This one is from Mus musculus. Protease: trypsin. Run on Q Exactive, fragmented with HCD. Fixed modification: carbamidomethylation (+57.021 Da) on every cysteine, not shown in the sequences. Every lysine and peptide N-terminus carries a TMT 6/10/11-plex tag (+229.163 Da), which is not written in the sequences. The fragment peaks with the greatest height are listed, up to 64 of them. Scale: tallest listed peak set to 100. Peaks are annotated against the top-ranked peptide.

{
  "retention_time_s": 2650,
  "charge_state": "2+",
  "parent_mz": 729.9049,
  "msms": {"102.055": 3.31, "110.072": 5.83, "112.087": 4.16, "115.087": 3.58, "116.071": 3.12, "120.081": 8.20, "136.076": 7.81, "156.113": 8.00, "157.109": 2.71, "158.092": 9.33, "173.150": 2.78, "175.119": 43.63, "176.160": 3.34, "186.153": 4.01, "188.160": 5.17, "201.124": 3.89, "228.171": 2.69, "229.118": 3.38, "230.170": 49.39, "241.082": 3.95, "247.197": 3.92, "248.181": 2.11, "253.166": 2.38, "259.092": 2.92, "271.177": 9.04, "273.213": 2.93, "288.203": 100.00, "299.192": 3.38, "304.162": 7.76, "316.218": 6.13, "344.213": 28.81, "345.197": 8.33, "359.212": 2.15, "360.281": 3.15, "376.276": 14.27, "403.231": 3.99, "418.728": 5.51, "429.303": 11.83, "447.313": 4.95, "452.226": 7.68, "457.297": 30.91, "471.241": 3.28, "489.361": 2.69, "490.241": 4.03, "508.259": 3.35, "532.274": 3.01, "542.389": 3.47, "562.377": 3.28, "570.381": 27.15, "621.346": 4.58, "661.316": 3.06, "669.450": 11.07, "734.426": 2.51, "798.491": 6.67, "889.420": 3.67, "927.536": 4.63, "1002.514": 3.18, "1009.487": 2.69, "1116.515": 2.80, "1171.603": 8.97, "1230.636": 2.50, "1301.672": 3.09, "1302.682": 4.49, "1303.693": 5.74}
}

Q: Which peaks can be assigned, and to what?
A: 288.203 y2 | 230.170 intact tag | 175.119 y1 | 457.297 b2 | 344.213 b1 | 570.381 b3 | 429.303 a2 | 669.450 b4 | 158.092 y1-NH3 | 271.177 y2-NH3 | 1171.603 b8 | 798.491 b5 | 316.218 a1 | 927.536 b6 | 112.087 immonium R-NH3 | 403.231 y3 | 241.082 int EE-H2O | 201.124 int VE-CO | 889.420 y7 | 542.389 a3 | 229.118 int VE | 102.055 immonium E | 1002.514 y8 | 661.316 y5 | 532.274 y4 | 259.092 int EE | 157.109 y1-H2O

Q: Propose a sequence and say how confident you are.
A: NLIVEEEDLR (confidence 99%)

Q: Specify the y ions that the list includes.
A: y1, y2, y3, y4, y5, y7 and y8.

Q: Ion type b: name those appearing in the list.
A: b1, b2, b3, b4, b5, b6 and b8.

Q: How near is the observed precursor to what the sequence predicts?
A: Calculated m/z 729.9037 implies an error of +1.6 ppm.